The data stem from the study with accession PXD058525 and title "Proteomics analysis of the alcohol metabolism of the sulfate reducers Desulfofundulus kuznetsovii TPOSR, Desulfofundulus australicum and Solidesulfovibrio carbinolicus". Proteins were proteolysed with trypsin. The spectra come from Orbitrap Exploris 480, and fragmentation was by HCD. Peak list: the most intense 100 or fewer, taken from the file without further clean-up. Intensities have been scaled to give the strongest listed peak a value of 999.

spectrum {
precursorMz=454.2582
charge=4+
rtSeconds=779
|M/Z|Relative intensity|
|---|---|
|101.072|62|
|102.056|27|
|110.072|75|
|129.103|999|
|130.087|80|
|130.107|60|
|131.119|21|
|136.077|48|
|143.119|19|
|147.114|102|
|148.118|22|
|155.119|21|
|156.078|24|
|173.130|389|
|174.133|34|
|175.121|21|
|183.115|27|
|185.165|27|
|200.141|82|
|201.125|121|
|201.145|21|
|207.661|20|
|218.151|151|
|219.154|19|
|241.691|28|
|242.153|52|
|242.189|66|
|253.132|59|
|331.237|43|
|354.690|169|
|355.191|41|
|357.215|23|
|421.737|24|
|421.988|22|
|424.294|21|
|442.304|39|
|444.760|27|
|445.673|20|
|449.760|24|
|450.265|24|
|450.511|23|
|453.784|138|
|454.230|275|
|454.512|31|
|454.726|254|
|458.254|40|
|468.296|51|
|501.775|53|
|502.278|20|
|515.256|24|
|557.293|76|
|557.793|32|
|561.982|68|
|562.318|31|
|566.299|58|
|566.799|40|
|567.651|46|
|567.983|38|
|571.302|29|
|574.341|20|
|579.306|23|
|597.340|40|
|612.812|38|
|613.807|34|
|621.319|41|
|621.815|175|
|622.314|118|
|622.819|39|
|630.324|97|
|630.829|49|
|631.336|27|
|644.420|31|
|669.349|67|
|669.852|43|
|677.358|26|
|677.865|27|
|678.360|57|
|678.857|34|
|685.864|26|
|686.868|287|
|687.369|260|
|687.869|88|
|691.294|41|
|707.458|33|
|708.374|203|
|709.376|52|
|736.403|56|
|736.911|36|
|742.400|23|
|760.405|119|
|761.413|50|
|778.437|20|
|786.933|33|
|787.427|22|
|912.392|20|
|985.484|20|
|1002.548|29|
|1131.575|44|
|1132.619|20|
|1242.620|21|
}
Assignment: LKTVLQENKYEHIAK (confidence 0.90)
Backbone bonds with an ion: 14 of 14
Order not shown by the fragments: none
Peak labels: y1-H2O+ 129.103, y11++ 686.868, y11++ iso1 687.369, y10-NH3++ 621.815, y2+ 218.151, y2-NH3+ 201.125, y6+ 760.405, y10-NH3++ iso1 622.314, y1+ 147.114, y10++ 630.324, y11++ iso2 687.869, y2-H2O+ 200.141, y1-NH3+ 130.087, y9-H2O++ 557.293, imm. H 110.072, b2+ 242.189, imm. Q 101.072, y1-H2O+ iso1 130.107, y9++ 566.299, y11-NH3++ 678.360, y12++ 736.403, y8++ 501.775, int. LQ 242.153, y4+ 468.296, y6+ iso1 761.413, y10++ iso1 630.829, imm. Y 136.077, y14+++ 567.651, y9+ 1131.575, y3+ 331.237, y10-H2O++ 621.319, y9++ iso1 566.799, y11+++ 458.254, y5+ 597.340, y10-NH3++ iso2 622.819, b4+ 442.304, y14+++ iso1 567.983, y12++ iso1 736.911, y11-NH3++ iso1 678.857, y13++ 786.933, y9-H2O++ iso1 557.793, y8+ 1002.548, y11-H2O++ 677.865, imm. E 102.056, y10++ iso2 631.336, y7++ 444.760, prec-H2O++++ 449.760, b12++ 742.400, y1+ iso1 148.118, y2-H2O+ iso1 201.145, y10-NH3+ 1242.620, b4-H2O+ 424.294, y8++ iso1 502.278, y2+ iso1 219.154